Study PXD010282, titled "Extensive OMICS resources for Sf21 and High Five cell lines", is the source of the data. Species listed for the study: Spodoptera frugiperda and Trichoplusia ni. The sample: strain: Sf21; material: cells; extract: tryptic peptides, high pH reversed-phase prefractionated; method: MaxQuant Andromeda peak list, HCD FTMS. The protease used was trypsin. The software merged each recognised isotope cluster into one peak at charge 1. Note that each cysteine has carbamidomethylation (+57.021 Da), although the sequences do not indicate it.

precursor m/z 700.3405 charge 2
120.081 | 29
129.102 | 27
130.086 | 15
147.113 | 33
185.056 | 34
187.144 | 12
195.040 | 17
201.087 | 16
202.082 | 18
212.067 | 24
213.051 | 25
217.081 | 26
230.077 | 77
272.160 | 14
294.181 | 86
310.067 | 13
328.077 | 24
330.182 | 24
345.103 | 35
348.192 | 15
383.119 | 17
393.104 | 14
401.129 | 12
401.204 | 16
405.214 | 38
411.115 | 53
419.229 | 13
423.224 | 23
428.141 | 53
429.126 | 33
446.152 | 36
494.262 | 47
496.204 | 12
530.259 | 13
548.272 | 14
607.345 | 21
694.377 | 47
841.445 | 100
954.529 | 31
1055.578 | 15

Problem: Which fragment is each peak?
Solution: y1 147.113, y2 294.181, y3 423.224, y4 494.262, y5 607.345, y6 694.377, y7 841.445, y8 954.529, y9 1055.578, b2 230.077, b3 345.103, b4 446.152, y1-H2O 129.102, y1-NH3 130.086, y3-H2O 405.214, b2-H2O 212.067, b2-NH3 213.051, b3-NH3 328.077, b4-H2O 428.141, b4-NH3 429.126, a2 202.082, AE internal 201.087, DT internal 217.081, SLA internal 272.160, IFS-H2O internal 330.182, IFS internal 348.192, SLAE internal 401.204, FSLA internal 419.229, immonium F 120.081

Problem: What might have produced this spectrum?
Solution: DNDTIFSLAEFK 99%

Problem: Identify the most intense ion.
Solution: m/z 841.445 represents y7, namely the last 7 residues (FSLAEFK), charge 1+.